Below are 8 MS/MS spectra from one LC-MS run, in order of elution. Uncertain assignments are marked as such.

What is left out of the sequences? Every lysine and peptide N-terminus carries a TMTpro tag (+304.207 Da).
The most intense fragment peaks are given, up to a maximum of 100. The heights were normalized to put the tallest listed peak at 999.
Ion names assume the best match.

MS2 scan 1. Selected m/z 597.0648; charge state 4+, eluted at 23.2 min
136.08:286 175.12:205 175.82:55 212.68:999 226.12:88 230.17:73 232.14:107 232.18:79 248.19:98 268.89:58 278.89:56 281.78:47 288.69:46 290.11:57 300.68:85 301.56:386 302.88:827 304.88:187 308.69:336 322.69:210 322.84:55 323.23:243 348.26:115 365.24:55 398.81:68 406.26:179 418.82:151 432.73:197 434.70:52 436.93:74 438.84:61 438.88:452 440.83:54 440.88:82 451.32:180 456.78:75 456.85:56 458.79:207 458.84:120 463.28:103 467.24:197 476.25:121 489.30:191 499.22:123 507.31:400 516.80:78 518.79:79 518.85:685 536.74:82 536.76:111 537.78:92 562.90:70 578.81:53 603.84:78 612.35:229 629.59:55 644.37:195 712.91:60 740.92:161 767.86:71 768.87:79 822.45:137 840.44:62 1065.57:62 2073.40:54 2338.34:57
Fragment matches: 175.12 is y1, 232.14 is y2, 406.26 is b1, 507.31 is b2, 644.37 is b3, 322.69 is b3^2+, 432.73 is b5^2+, 476.25 is b6^2+, 612.35 is y8-98^2+, 740.92 is y11-98^2+, 822.45 is y12-98^2+, 489.30 is b2-18, 467.24 is b6-18^2+, 136.08 is imm Y
Potential peptides:
1. TTHYGSLPQKS(+79.97)QHGR (95%)
Mass error: +2.2 ppm

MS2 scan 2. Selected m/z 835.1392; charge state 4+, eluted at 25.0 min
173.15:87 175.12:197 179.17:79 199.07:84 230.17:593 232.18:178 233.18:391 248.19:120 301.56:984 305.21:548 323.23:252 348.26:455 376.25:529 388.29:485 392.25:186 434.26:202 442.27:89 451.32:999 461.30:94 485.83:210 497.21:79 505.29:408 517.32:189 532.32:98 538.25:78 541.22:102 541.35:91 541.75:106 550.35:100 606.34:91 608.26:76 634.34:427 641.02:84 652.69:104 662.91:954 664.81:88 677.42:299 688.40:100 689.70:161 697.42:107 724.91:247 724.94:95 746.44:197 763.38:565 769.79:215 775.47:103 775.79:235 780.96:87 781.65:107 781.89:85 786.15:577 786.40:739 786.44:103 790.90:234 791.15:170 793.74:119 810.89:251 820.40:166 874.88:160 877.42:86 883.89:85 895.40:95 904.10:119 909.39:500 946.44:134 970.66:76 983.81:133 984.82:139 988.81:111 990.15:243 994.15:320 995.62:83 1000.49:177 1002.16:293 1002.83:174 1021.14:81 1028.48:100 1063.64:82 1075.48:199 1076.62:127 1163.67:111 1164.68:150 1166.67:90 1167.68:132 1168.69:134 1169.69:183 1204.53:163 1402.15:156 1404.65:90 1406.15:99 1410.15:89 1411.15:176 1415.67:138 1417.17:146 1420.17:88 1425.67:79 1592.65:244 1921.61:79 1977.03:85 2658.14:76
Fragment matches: 451.32 is y1, 970.66 is y3, 485.83 is y3^2+, 550.35 is y4^2+, 662.91 is y6^2+, 442.27 is y6^3+, 376.25 is b1, 505.29 is b2, 634.34 is b3, 763.38 is b4, 820.40 is b5, 877.42 is b6, 541.35 is y4-18^2+, 697.42 is y7-98^2+, 775.47 is y8-98^2+, 946.44 is b7-98, 1075.48 is b8-98, 1204.53 is b9-98, 1592.65 is b13-98, 874.88 is b14-98^2+, 348.26 is a1, 606.34 is a3, 305.21 is whole tag
Potential peptides:
1. AEEEGGS(+79.97)EEEGSDRS(+79.97)PQESKK (98%)
Mass error: +1.8 ppm

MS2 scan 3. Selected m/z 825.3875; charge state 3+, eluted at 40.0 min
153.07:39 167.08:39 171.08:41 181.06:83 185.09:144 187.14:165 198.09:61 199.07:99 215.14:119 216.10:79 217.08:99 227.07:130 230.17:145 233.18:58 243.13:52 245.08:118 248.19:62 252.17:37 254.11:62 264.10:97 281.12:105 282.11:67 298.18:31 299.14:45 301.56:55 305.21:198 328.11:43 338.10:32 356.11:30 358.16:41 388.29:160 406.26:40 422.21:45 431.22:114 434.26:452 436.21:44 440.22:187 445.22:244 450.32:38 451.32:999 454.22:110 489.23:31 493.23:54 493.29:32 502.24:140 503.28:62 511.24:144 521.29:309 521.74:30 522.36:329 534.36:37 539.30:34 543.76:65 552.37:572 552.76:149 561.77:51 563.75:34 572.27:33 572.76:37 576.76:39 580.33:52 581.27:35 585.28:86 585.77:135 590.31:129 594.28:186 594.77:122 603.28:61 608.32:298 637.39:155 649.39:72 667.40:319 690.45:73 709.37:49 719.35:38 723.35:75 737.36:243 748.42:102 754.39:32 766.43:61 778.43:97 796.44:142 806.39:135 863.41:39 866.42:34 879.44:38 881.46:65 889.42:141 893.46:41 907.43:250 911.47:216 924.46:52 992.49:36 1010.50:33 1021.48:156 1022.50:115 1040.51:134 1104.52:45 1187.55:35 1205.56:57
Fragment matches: 451.32 is y1, 552.37 is y2, 667.40 is y3, 796.44 is y4, 911.47 is y5, 1040.51 is y6, 434.26 is b1, 521.29 is b2, 608.32 is b3, 737.36 is b4, 534.36 is y2-18, 649.39 is y3-18, 778.43 is y4-18, 893.46 is y5-18, 1022.50 is y6-18, 503.28 is b2-18, 590.31 is b3-18, 719.35 is b4-18, 806.39 is b5-98, 907.43 is b6-98, 1021.48 is b7-98, 406.26 is a1, 493.29 is a2, 580.33 is a3, 709.37 is a4, 187.14 is internal TI-28, 198.09 is internal TN-18, 199.07 is internal SE-18, 215.14 is internal TI, 216.10 is internal TN, 217.08 is internal SE, 227.07 is internal ED-18, 243.13 is internal IE, 245.08 is internal ED, 358.16 is internal IED, 305.21 is whole tag
Potential peptides:
1. ESSES(+79.97)TNTTIEDEDTK (70%)
2. ESSEST(+79.97)NTTIEDEDTK (25%)
The doubt is over which residue is modified.

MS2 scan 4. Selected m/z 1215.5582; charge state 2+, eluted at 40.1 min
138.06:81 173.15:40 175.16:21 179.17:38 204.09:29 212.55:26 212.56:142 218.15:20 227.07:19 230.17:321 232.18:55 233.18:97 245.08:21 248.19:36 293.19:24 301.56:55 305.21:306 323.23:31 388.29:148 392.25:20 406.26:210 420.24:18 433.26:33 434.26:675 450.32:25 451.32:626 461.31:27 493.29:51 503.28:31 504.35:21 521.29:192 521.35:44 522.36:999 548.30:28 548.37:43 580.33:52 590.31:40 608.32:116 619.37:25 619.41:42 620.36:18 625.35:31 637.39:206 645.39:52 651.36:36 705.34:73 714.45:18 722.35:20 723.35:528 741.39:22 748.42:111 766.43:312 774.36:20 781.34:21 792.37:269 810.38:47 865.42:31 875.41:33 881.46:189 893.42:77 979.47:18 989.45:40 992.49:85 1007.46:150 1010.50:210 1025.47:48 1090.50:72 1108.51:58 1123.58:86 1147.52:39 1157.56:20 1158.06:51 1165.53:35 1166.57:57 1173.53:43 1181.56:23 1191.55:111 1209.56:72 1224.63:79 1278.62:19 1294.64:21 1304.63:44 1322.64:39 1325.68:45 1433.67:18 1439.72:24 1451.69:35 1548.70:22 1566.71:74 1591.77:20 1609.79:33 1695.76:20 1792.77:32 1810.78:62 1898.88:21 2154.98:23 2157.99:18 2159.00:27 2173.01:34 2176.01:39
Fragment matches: 451.32 is y1, 522.36 is y2, 637.39 is y3, 766.43 is y4, 881.46 is y5, 1010.50 is y6, 1123.58 is y7, 1224.63 is y8, 1325.68 is y9, 1439.72 is y10, 434.26 is b1, 521.29 is b2, 608.32 is b3, 723.35 is b4, 810.38 is b5, 504.35 is y2-18, 619.37 is y3-18, 620.36 is y3-17, 748.42 is y4-18, 992.49 is y6-18, 1609.79 is y12-98, 1898.88 is y15-98, 503.28 is b2-18, 590.31 is b3-18, 705.34 is b4-18, 792.37 is b5-18, 893.42 is b6-98, 1007.46 is b7-98, 1108.51 is b8-98, 1209.56 is b9-98, 1322.64 is b10-98, 1451.69 is b11-98, 1566.71 is b12-98, 1695.76 is b13-98, 1810.78 is b14-98, 406.26 is a1, 493.29 is a2, 580.33 is a3, 1166.57 is prec-98^2+, 227.07 is internal ED-18, 245.08 is internal ED, 305.21 is whole tag
Potential peptides:
1. ESSDST(+79.97)NTTIEDEDAK (90%)
2. ESSDS(+79.97)TNTTIEDEDAK (5%)
The doubt is over which residue is modified.
Mass error: +1.6 ppm

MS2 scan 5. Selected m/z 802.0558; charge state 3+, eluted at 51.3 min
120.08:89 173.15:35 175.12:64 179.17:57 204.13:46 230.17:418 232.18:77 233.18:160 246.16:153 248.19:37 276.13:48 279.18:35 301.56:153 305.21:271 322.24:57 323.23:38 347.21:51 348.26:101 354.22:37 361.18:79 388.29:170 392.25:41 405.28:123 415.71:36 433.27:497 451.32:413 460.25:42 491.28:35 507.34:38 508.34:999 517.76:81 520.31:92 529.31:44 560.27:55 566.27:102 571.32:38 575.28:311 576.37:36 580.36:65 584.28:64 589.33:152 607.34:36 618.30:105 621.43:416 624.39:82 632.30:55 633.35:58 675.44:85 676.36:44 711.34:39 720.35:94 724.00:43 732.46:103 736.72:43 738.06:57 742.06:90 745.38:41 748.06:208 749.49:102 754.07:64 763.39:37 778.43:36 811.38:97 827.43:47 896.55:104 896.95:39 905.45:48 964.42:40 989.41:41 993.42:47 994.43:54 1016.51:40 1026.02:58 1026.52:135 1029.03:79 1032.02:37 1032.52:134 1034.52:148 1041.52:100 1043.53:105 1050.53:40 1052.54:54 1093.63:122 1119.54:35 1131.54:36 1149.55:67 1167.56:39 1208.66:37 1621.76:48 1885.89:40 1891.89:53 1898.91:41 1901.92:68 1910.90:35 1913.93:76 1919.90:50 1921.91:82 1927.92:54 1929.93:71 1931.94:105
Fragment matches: 451.32 is y1, 508.34 is y2, 621.43 is y3, 749.49 is y4, 896.55 is y5, 433.27 is b1, 520.31 is b2, 607.34 is b3, 732.46 is y4-17, 1093.63 is y7-64, 1208.66 is y8-64, 589.33 is b3-18, 676.36 is b4-98, 763.39 is b5-98, 460.25 is b6-98^2+, 1034.52 is b7-98, 517.76 is b7-98^2+, 1149.55 is b8-98, 575.28 is b8-98^2+, 632.30 is b9-98^2+, 405.28 is a1, 276.13 is internal FQ, 120.08 is imm F, 305.21 is whole tag
Potential peptides:
1. QSSS(+79.97)SRDDNM(+15.99)FQIGK (45%)
2. QSSSS(+79.97)RDDNM(+15.99)FQIGK (40%)
3. QSS(+79.97)SSRDDNM(+15.99)FQIGK (10%)
The doubt is over which residue is modified.

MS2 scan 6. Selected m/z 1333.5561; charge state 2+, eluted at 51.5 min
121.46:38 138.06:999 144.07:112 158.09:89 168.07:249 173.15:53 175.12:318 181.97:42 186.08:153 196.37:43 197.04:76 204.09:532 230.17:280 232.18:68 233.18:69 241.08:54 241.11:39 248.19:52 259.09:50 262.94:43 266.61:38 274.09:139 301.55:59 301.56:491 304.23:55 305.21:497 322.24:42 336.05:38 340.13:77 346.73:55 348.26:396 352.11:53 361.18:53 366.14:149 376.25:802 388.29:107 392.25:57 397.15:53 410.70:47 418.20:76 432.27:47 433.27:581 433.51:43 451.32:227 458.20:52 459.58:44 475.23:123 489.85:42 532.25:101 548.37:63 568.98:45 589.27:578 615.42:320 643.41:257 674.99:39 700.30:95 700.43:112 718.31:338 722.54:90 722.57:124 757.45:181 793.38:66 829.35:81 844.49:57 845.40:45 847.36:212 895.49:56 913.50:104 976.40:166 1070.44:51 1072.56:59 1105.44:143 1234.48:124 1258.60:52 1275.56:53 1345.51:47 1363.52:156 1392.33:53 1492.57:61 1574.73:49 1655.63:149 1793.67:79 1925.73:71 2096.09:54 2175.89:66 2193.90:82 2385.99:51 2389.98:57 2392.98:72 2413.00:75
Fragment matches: 175.12 is y1, 361.18 is y3, 418.20 is y4, 475.23 is y5, 532.25 is y6, 589.27 is y7, 718.31 is y8, 847.36 is y9, 976.40 is y10, 1105.44 is y11, 1234.48 is y12, 1363.52 is y13, 1492.57 is y14, 1655.63 is y15, 376.25 is b1, 433.27 is b2, 643.41 is b4, 700.43 is b5, 757.45 is b6, 844.49 is b7, 158.09 is y1-17, 458.20 is y5-17, 700.30 is y8-18, 829.35 is y9-18, 1345.51 is y13-18, 1925.73 is y19-98, 913.50 is b8-98, 348.26 is a1, 615.42 is a4, 241.08 is internal EE-18, 259.09 is internal EE, 305.21 is whole tag
Potential peptides:
1. AGPLGGSS(+79.97)YEEEEEEEGGGGGER (95%)
Mass error: -0.5 ppm

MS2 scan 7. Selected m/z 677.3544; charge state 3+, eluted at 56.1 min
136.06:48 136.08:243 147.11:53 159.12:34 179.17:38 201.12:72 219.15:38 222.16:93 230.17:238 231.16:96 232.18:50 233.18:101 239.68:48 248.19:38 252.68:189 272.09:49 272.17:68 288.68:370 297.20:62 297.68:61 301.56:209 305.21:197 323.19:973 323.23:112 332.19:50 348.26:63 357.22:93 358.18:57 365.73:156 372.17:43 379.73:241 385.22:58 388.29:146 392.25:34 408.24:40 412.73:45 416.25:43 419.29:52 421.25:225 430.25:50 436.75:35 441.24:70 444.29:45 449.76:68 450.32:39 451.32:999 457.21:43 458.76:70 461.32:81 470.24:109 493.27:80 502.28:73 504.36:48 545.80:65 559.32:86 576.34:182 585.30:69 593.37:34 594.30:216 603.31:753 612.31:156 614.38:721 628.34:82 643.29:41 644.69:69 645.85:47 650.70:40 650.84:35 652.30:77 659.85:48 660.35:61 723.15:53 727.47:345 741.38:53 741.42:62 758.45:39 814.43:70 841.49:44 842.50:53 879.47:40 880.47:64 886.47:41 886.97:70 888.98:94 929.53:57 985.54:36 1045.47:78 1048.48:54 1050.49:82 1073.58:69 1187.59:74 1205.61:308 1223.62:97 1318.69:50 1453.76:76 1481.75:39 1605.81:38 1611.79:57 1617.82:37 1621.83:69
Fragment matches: 451.32 is y1, 614.38 is y2, 727.47 is y3, 842.50 is y4, 929.53 is y5, 1073.58 is y7, 461.32 is b1, 231.16 is b1^2+, 576.34 is b2, 288.68 is b2^2+, 372.17 is b3^2+, 652.30 is b9^2+, 559.32 is b2-17, 323.19 is b3-98^2+, 758.45 is b4-98, 379.73 is b4-98^2+, 430.25 is b5-98^2+, 470.24 is b5-18^2+, 458.76 is b6-98^2+, 502.28 is b7-98^2+, 545.80 is b8-98^2+, 1205.61 is b9-98, 603.31 is b9-98^2+, 643.29 is b9-18^2+, 1318.69 is b10-98, 659.85 is b10-98^2+, 1481.75 is b11-98, 741.38 is b11-98^2+, 644.69 is prec-98^3+, 136.08 is imm Y, 305.21 is whole tag, 660.35 is b10-98^2+ 13C
Potential peptides:
1. RDS(+79.97)LTGSSDLYK (99%)
Mass error: +1.7 ppm

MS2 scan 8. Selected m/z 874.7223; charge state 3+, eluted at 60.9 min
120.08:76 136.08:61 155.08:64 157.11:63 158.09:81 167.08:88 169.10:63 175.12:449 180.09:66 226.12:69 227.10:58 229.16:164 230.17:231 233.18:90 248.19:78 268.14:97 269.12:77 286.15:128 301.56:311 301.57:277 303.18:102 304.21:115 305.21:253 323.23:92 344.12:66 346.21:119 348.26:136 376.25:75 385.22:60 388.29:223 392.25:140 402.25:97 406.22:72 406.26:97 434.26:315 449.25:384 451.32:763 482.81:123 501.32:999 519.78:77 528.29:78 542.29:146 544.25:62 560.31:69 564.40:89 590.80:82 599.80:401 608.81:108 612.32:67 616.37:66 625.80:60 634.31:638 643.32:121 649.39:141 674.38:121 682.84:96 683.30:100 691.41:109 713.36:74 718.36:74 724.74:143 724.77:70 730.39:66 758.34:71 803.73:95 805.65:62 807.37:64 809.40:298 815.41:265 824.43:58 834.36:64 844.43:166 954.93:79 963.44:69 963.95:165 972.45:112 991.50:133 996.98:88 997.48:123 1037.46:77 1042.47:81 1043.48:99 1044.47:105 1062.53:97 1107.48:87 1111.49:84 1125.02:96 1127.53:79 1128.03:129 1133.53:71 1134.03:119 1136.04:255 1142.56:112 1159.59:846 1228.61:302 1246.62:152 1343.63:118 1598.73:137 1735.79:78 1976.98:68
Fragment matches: 175.12 is y1, 303.18 is y2, 402.25 is y3, 501.32 is y4, 730.39 is y6, 844.43 is y7, 991.50 is y8, 1062.53 is y9, 1159.59 is y10, 434.26 is b1, 691.41 is b3, 346.21 is b3^2+, 157.11 is y1-18, 158.09 is y1-17, 286.15 is y2-17, 385.22 is y3-17, 713.36 is y6-17, 1142.56 is y10-17, 1228.61 is y11-98, 1343.63 is y12-98, 674.38 is b3-17, 406.22 is b4-17^2+, 449.25 is b5-98^2+, 542.29 is b6-98^2+, 599.80 is b7-98^2+, 683.30 is b8-98^2+, 406.26 is a1, 344.12 is internal NND, 544.25 is internal PAFNN, 120.08 is imm F, 305.21 is whole tag
Potential peptides:
1. ETRHS(+79.97)WDS(+79.97)PAFNNDVVQR (99%)
Mass error: +2.5 ppm

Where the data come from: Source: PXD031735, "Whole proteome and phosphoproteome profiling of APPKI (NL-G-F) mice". The sample material stems from Mus musculus. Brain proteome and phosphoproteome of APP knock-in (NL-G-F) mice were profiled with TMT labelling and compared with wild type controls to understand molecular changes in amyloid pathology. The sample: material: brain. Proteolytic enzyme: trypsin. Acquisition: HCD on Q Exactive HF.